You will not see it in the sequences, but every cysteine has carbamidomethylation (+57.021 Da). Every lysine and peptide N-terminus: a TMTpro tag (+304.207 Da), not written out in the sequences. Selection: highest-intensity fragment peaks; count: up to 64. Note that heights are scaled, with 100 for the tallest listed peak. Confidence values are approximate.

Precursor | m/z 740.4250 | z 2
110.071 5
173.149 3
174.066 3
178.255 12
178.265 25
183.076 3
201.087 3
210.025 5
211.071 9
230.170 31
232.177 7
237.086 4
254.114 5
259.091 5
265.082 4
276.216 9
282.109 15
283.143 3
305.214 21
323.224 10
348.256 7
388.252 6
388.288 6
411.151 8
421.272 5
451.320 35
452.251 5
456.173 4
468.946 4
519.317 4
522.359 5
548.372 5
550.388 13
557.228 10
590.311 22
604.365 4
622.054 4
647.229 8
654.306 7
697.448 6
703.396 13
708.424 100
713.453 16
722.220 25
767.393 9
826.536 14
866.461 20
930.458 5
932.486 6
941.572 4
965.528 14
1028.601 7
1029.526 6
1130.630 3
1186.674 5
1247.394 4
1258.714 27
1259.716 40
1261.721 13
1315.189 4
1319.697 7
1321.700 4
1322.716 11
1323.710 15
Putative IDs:
- M[Oxidation]SDIYVK: 0.99
Elemental formula: C54[13C]14H112N10[15N]4O19S | Error: +3.7 ppm | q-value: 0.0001 | Neutral mass: 1478.835 Da
Peaks accounted for: cleaved tag at 305.214, y_1 at 451.320, b_1 at 452.251, y_2 at 550.388, b_3-CH4SO at 590.311, b_3 at 654.306, b_4-CH4SO at 703.396, precursor-CH4SO 2+ at 708.424, y_3 at 713.453, b_4 at 767.393, y_4 at 826.536, b_5-CH4SO at 866.461, b_5 at 930.458, y_5 at 941.572, b_6-CH4SO at 965.528, y_6 at 1028.601, b_6 at 1029.526

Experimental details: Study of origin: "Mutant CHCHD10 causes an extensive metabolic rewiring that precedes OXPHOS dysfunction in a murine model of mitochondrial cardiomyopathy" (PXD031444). The sample was taken from Mus musculus. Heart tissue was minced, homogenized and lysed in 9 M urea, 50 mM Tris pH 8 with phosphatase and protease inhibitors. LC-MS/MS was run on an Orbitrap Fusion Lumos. Sample conditions: material: heart. Proteins were proteolysed with trypsin. Which instrument and fragmentation? Orbitrap Fusion Lumos and HCD.